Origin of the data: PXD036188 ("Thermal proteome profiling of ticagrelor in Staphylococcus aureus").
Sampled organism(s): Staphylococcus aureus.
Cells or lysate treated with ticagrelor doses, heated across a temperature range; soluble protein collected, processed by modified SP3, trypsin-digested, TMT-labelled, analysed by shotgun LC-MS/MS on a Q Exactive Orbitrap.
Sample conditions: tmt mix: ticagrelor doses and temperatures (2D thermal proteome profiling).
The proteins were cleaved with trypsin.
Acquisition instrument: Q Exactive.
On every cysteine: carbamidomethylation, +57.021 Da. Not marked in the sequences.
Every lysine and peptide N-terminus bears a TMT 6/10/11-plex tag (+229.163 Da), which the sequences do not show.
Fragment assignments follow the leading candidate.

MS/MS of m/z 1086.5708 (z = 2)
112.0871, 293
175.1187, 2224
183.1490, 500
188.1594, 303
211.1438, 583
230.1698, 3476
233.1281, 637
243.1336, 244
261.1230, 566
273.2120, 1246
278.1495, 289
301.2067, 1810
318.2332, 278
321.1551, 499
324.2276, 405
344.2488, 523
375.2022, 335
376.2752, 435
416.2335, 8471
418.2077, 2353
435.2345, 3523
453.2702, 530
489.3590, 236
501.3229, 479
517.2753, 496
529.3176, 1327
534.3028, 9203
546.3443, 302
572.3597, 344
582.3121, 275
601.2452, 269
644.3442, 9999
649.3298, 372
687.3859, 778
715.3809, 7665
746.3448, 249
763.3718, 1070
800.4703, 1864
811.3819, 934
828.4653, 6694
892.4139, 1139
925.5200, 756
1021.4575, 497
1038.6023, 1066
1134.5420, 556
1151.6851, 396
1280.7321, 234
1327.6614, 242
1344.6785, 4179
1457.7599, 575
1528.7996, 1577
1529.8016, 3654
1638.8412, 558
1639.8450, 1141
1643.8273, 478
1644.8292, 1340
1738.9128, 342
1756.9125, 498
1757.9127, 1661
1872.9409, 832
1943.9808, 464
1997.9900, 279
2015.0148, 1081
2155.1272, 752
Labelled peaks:
  175.1187 y1
  435.2345 y3
  534.3028 y4
  649.3298 y5
  763.3718 y6
  892.4139 y7
  1021.4575 y8
  1134.5420 y9
  1344.6785 y11
  1457.7599 y12
  1528.7996 y13
  1643.8273 y14
  1756.9125 y15
  301.2067 b1
  416.2335 b2
  529.3176 b3
  644.3442 b4
  715.3809 b5
  828.4653 b6
  925.5200 b7
  1038.6023 b8
  1151.6851 b9
  1280.7321 b10
  1638.8412 b13
  321.1551 y2-NH3
  418.2077 y3-NH3
  517.2753 y4-NH3
  746.3448 y6-NH3
  1327.6614 y11-NH3
  1738.9128 y15-H2O
  273.2120 a1
  501.3229 a3
  687.3859 a5
  800.4703 a6
  183.1490 internal LP-CO
  211.1438 internal LP
  233.1281 internal PY-CO
  243.1336 internal LE
  261.1230 internal PY
  324.2276 internal LPI
  453.2702 internal PILE
  582.3121 internal PILEE
  112.0871 Imm-R-NH3
  230.1698 intact tag
Interpretation: ADIDALPILEENDVPYR, 99%
Modified residues: only the fixed ones; Molecular formula: C94[13C]4H155N22[15N]O32; Theoretical neutral mass: 2171.1313 Da; Share of listed intensity explained: 84%; Backbone bonds with an ion: 15 of 16; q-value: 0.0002; Source protein: Uncharacterized hydrolase SAV1398 (SAV1398, Q99U87); Measured neutral mass: 2171.127 Da; Order not shown by the fragments: P15-Y16